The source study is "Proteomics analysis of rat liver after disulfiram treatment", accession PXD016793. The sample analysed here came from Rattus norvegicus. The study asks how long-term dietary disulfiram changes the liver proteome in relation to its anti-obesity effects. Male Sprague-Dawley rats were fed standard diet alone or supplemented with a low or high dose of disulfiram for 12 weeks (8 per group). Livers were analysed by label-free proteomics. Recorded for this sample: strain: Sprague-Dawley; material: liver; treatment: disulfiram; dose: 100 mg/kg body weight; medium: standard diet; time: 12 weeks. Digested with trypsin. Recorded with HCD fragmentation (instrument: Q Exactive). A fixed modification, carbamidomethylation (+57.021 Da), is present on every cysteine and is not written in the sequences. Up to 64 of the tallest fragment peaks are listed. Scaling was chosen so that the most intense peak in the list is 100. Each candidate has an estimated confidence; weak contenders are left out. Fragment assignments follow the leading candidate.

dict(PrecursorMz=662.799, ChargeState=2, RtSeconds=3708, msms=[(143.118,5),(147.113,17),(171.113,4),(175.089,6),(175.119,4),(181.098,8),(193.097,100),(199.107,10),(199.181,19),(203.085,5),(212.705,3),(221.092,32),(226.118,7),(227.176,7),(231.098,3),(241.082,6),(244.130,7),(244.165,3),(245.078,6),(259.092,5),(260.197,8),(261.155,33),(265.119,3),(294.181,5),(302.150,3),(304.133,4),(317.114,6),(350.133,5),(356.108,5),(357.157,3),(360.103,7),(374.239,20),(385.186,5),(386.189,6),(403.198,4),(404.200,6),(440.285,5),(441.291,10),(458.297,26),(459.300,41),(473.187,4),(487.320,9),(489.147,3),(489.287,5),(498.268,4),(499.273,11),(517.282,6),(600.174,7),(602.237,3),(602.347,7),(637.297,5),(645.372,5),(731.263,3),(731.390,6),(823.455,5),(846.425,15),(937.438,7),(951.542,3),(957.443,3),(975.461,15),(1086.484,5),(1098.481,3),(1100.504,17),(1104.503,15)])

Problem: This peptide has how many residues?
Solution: 11 amino acid residues.

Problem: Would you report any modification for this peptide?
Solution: No.

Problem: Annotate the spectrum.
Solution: y1 at 147.113, a2 at 193.097, internal II-CO at 199.181, b2 at 221.092, internal II at 227.176, internal EE-CO at 231.098, internal EE-H2O at 241.082, y2-NH3 at 244.130, internal ED at 245.078, internal EE at 259.092, y2 at 261.155, b3 at 350.133, internal DED at 360.103, y3 at 374.239, internal DEDI at 473.187, y4 at 487.320, internal EDED at 489.147, y5 at 602.347, y6 at 731.390, y7 at 846.425, y8-H2O at 957.443, y8 at 975.461, y9-H2O at 1086.484, y9 at 1104.503

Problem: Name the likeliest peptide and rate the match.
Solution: GYEEDEDIINK
Chance of being right: 0.99